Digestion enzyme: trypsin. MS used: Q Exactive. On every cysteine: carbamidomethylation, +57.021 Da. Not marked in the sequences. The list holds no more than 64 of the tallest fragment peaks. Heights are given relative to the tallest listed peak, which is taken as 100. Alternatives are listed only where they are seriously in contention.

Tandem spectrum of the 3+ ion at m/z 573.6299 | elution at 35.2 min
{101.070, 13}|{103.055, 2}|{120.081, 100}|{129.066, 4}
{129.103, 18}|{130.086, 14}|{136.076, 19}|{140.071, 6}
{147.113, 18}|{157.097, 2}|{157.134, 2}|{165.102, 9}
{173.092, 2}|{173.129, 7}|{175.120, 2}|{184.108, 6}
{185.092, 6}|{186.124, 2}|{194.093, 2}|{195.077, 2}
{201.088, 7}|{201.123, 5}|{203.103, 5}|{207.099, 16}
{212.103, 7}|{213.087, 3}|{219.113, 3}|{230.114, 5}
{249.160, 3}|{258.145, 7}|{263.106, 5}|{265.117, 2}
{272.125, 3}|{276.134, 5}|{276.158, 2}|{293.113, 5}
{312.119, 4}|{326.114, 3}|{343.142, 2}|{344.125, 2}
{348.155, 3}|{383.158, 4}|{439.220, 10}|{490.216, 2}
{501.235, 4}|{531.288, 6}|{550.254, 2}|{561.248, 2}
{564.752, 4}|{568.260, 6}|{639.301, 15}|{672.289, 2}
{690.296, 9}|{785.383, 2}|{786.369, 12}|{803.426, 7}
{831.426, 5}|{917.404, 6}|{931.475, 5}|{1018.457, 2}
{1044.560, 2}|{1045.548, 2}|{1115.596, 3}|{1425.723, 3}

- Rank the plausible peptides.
  GAFQEAALQDDKNAIK
Posterior probability: 0.99

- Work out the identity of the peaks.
  120.081 imm F | 147.113 y_1 | 129.103 y_1-H2O | 130.086 y_1-NH3 | 101.070 a_2 | 803.426 y_7 | 201.088 internal EA | 931.475 y_8 | 831.426 y_15++ | 276.134 b_3 | 129.066 b_2 | 272.125 internal EAA | 219.113 internal AF | 1425.723 y_13-H2O | 1115.596 y_10 | 173.092 internal EA-CO | 1044.560 y_9

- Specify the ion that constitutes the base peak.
  The peak at m/z 120.081 belongs to imm F, i.e. the immonium ion of phenylalanine.

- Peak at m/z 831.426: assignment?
  The ion observed at m/z 831.426 is y_15++. It represents the last 15 residues (AFQEAALQDDKNAIK), charge 2+.